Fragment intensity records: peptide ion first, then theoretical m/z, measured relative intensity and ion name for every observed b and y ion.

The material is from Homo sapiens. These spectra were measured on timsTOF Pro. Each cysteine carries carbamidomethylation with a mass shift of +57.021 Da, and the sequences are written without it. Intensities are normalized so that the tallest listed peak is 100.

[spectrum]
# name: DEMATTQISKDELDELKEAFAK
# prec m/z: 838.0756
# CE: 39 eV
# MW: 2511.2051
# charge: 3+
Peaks
245.0768 / 78 <b2>
376.1173 / 37 <b3>
403.7422 / 100 <y7^2+>
447.1544 / 65 <b4>
548.2021 / 11 <b5>
565.2980 / 47 <y5>
582.3190 / 44 <y10^2+>
693.3930 / 50 <y6>
704.3538 / 20 <y12^2+>
789.3536 / 21 <b14^2+>
806.4771 / 10 <y7>
811.9172 / 72 <y14^2+>
853.8749 / 36 <b15^2+>
890.3924 / 10 <b8>
932.4885 / 37 <y16^2+>
1033.5363 / 46 <y18^2+>
1069.0548 / 60 <y19^2+>
1292.6732 / 38 <y11>

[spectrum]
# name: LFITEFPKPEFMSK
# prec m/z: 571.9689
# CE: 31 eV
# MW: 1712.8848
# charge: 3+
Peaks
234.1448 / 61 <y2>
261.1598 / 48 <b2>
374.2438 / 20 <b3>
482.2520 / 43 <y8^2+>
512.2537 / 47 <y4>
555.7863 / 63 <y9^2+>
604.3341 / 19 <b5>
620.3076 / 43 <y10^2+>
641.2963 / 19 <y5>
670.8314 / 39 <y11^2+>
727.3734 / 31 <y12^2+>
738.3491 / 100 <y6>
751.4025 / 9 <b6>
784.3969 / 39 <b13^2+>
800.9077 / 11 <y13^2+>
848.4553 / 30 <b7>
866.4440 / 19 <y7>
963.4968 / 63 <y8>
1110.5652 / 9 <y9>
1340.6555 / 8 <y11>

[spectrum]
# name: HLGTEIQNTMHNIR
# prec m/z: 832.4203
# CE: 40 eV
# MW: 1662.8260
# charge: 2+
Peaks
251.1503 / 45 <b2>
288.2030 / 16 <y2>
308.1717 / 40 <b3>
402.2459 / 100 <y3>
409.2194 / 38 <b4>
538.2620 / 9 <b5>
539.3049 / 40 <y4>
651.3461 / 53 <b6>
670.3453 / 36 <y5>
771.3930 / 17 <y6>
779.4046 / 58 <b7>
885.4360 / 60 <y7>
893.4476 / 44 <b8>
1013.4945 / 31 <y8>
1126.5786 / 8 <y9>
1255.6212 / 17 <y10>
1262.5946 / 45 <b11>
1356.6688 / 39 <y11>
1376.6376 / 33 <b12>
1413.6903 / 17 <y12>
1526.7744 / 30 <y13>